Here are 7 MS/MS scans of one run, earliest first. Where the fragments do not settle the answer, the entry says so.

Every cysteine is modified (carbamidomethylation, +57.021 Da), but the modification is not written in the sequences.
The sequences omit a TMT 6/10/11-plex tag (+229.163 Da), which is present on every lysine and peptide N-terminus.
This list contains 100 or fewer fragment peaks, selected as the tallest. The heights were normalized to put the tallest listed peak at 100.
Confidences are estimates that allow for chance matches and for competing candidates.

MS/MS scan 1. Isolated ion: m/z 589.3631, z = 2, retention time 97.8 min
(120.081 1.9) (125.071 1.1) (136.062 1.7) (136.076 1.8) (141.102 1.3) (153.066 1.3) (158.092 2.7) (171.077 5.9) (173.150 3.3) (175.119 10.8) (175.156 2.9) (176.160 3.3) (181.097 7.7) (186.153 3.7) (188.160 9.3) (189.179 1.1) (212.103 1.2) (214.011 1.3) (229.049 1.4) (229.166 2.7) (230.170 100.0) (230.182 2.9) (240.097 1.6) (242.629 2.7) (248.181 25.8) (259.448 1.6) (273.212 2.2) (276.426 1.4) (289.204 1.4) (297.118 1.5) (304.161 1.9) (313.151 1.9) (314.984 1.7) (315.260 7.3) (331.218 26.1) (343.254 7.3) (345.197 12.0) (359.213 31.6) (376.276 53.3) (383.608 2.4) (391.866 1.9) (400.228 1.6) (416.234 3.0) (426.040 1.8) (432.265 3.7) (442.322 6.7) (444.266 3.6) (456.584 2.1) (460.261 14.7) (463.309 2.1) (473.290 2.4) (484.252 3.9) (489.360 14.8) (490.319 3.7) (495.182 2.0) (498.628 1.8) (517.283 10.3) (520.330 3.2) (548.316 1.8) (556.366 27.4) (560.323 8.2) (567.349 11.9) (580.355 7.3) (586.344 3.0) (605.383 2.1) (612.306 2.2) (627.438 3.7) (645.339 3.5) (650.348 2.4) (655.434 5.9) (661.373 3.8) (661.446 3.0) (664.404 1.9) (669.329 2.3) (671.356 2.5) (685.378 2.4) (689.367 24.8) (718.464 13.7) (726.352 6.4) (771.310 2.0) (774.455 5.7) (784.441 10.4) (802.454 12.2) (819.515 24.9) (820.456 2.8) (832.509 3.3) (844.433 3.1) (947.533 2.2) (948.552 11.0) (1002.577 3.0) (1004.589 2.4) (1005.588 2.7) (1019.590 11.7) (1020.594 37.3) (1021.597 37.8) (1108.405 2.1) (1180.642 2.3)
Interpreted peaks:
y1+ 376.276
y2+ 489.360
y4+ 661.446
y5+ 718.464
y6+ 819.515
b1+ 359.213
b2+ 460.261
b3+ 517.283
b5+ 689.367
b6+ 802.454
b5-H2O+ 671.356
b6-H2O+ 784.441
a1+ 331.218
a2+ 432.265
a5+ 661.373
a6+ 774.455
precursor-H2O++ 580.355
whole tag 230.170
Peptide matches:
1. ETGATIK (30%)
Precursor neutral mass: 1176.712 Da

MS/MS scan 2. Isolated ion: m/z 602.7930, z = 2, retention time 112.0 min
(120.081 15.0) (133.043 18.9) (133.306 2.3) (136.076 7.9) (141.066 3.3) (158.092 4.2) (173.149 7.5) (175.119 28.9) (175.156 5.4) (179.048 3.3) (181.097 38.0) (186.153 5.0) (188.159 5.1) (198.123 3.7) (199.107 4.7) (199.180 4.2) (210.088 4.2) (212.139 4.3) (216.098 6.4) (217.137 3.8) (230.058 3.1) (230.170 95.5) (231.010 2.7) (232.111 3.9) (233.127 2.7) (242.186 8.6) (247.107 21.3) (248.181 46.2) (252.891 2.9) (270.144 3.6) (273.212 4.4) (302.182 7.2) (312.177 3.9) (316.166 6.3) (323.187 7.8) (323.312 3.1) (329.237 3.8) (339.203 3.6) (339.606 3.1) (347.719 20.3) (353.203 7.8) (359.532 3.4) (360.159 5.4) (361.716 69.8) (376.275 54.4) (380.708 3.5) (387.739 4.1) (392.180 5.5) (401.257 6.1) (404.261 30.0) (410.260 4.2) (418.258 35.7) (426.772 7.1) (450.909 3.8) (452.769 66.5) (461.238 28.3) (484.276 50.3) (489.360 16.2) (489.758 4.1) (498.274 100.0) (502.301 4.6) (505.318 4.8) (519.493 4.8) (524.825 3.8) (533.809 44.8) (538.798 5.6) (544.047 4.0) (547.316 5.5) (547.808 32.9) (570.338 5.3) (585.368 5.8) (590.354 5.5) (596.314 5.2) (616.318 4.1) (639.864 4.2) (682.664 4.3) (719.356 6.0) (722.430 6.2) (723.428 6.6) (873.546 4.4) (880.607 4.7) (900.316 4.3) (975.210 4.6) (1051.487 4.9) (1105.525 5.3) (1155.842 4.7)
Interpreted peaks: none
Peptide matches: none found
Precursor neutral mass: 1203.571 Da

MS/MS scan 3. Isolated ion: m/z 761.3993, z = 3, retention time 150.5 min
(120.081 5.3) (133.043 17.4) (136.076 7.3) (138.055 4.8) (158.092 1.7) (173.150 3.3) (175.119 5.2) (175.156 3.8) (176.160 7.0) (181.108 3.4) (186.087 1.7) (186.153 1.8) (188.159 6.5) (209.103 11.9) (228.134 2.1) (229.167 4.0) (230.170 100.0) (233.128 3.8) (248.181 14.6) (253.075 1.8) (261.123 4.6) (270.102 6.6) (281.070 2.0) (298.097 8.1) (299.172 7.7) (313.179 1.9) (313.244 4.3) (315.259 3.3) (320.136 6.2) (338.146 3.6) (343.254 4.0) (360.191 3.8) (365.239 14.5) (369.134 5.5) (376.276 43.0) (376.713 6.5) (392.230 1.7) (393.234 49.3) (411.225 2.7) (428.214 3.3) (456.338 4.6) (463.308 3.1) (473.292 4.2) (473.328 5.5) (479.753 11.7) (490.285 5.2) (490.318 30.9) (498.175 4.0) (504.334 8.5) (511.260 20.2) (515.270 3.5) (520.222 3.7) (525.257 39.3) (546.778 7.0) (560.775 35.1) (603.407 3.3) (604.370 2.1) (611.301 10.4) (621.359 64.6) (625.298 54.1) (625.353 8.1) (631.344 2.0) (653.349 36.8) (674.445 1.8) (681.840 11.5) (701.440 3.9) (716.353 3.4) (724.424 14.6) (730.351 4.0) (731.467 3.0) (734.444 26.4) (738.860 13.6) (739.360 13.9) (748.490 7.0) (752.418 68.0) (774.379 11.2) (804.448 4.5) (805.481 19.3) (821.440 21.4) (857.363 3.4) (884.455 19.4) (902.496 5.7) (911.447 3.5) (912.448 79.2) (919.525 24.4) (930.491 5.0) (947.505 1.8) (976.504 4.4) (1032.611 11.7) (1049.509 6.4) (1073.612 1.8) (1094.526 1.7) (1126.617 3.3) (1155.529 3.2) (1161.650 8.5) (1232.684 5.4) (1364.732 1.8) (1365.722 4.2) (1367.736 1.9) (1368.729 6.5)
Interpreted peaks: none
Peptide matches: not identified
Precursor neutral mass: 2281.176 Da

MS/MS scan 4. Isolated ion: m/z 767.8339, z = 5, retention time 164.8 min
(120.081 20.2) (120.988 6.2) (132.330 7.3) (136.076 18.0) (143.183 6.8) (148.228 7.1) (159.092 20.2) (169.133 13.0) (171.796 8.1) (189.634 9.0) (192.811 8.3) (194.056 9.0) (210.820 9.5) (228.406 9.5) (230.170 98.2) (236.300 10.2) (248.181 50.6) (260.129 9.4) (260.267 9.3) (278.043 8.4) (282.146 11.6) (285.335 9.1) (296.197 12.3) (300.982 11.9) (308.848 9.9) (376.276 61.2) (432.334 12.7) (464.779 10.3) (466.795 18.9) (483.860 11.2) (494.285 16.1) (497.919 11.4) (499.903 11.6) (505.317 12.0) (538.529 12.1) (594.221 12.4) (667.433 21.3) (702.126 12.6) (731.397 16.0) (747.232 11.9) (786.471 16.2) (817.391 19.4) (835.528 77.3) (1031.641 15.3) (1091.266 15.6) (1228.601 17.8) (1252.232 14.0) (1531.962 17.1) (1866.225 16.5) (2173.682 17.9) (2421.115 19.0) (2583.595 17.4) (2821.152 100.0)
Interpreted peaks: none
Peptide matches: no confident match
Precursor neutral mass: 3834.133 Da

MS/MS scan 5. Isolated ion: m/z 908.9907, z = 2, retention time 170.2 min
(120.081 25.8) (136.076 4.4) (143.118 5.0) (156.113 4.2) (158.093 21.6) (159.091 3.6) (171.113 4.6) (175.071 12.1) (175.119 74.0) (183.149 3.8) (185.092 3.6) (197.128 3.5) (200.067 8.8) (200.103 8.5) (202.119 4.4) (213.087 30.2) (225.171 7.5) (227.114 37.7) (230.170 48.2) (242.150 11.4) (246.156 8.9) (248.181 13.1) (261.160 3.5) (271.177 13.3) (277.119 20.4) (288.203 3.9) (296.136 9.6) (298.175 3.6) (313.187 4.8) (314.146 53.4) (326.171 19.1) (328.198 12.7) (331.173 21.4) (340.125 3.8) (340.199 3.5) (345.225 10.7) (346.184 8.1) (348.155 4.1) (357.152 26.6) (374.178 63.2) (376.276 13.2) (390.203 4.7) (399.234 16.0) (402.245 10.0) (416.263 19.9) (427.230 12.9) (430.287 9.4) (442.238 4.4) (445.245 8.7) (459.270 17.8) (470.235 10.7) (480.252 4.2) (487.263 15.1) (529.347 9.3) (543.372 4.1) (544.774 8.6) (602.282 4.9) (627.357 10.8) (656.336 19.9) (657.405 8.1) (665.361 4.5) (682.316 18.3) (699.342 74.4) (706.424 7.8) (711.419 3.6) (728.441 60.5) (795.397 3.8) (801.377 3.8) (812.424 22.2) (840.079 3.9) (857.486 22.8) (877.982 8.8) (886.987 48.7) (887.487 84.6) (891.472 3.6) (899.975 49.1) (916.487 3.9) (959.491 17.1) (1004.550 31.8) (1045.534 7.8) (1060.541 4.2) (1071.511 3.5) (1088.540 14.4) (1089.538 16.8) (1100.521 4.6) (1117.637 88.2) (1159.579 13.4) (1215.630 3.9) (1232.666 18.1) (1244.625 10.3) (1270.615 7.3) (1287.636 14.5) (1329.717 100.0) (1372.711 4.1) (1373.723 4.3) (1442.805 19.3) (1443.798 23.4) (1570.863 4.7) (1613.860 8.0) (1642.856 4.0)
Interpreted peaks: none
Peptide matches: not identified
Precursor neutral mass: 1815.967 Da

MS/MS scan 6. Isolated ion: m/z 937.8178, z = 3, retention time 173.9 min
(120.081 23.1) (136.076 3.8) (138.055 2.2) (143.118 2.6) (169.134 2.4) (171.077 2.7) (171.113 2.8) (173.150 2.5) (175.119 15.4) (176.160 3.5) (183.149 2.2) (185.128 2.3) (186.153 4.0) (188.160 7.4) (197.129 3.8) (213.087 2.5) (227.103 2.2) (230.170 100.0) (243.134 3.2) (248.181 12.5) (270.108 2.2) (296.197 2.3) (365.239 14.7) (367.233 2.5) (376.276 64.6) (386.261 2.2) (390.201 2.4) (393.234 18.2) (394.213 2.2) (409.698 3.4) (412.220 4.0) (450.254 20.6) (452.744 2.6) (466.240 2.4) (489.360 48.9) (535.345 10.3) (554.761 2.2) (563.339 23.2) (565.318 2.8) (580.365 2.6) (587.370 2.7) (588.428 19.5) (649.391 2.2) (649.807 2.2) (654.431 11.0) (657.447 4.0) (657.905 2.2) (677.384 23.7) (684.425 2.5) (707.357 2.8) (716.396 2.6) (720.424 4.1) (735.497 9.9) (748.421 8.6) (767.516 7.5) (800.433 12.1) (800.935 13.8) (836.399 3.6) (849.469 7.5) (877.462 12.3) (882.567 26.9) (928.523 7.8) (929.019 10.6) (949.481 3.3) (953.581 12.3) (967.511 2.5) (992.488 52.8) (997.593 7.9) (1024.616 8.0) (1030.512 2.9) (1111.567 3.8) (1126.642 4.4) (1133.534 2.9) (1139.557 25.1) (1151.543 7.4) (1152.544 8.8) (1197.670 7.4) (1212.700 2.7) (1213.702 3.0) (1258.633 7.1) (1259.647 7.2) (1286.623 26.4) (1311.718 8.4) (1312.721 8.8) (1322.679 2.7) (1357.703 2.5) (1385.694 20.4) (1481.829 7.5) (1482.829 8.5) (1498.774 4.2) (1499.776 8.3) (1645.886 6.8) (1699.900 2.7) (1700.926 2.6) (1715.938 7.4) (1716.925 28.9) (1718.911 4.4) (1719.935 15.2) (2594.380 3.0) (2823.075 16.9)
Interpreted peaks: none
Peptide matches: none found
Precursor neutral mass: 2810.432 Da

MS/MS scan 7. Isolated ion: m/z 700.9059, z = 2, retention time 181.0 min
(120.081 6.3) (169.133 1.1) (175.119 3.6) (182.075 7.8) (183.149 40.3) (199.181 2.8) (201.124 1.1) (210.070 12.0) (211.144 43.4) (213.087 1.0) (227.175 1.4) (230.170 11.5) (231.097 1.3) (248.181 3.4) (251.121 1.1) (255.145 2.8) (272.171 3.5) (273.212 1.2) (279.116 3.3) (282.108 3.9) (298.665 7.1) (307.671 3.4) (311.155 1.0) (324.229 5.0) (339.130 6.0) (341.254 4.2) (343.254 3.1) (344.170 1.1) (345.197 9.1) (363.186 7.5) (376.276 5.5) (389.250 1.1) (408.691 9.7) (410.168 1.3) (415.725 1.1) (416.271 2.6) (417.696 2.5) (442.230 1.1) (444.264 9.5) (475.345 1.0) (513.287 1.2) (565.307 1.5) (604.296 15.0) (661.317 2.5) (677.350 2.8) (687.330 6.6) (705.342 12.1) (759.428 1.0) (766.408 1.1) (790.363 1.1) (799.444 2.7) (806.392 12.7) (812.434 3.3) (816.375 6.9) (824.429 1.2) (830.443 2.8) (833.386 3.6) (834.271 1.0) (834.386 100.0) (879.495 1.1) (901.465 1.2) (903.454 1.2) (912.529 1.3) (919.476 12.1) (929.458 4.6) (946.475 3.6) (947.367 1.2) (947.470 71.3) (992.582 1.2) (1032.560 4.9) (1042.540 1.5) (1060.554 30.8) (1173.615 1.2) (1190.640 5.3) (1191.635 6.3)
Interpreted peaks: none
Peptide matches: unknown
Precursor neutral mass: 1399.797 Da

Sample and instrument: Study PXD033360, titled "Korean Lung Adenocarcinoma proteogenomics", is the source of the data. The sample originates from Homo sapiens. The sample: material: lung tissue; clinical group: never-smoker lung adenocarcinoma without EGFR or ALK alteration; extract: tryptic peptides, high-pH reversed-phase fraction, global proteome; fraction: 12. The proteins had been digested by trypsin. Spectra were recorded on Q Exactive using HCD fragmentation.